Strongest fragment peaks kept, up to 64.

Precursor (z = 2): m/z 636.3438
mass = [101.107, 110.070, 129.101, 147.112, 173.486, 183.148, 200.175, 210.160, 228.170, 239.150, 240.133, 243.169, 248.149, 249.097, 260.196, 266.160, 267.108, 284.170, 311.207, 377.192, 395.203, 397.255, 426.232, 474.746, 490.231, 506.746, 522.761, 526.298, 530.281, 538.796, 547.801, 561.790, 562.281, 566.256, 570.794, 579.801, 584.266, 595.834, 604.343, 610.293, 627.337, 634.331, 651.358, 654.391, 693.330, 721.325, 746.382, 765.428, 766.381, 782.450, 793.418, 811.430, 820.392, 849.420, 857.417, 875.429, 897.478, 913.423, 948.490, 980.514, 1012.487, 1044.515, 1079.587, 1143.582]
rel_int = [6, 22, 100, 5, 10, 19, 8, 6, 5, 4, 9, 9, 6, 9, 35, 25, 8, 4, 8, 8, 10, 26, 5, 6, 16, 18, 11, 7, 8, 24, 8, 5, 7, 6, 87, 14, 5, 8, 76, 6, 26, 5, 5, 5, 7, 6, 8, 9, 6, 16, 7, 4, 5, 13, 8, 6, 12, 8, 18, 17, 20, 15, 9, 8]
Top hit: KVM(ox)DQKEHKL 99%
Modified residues: oxidation on M3 | Calculated mass: 1270.6704 Da | Error: +2.1 ppm | Protein's organism: Homo sapiens | Precursor neutral mass: 1270.673 Da | Residues the ladder does not order: none
Fragment annotation:
mz,ion
570.794,b9²⁺
604.343,parent-CH4SO²⁺
260.196,y2
627.337,parent-H2O²⁺
397.255,y3
266.160,int. HK
110.070,H immonium
1012.487,b8
948.490,b8-CH4SO
506.746,b8²⁺
980.514,y8-CH4SO
782.450,y6
490.231,b4
1044.515,y8
897.478,y7
522.761,y8²⁺
395.203,int. KEH
249.097,int. EH-H2O
243.169,y2-NH3
1079.587,y9-CH4SO
765.428,y6-NH3
1143.582,y9
267.108,int. EH
200.175,a2
377.192,int. KEH-H2O
311.207,b3-CH4SO
857.417,b7-H2O
746.382,b6
562.281,b9-NH3²⁺
526.298,y4
101.107,a1
875.429,b7
210.160,b2-H2O
654.391,y5
426.232,b4-CH4SO
228.170,b2
561.790,b9-H2O²⁺
811.430,b7-CH4SO

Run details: The material is from Homo sapiens. Sample conditions: run type: fraction series; strain: SK-N-MC expressing HLA-A*02:01; material: cells; health: Ewing sarcoma; treatment: interferon gamma; dose: 100 IU/mL; time: 24 h; extract: HLA class I peptides (bb7.2 immunoprecipitation); fraction: 10. No protease step here; the peptides were measured undigested. Acquisition: HCD on Orbitrap Fusion.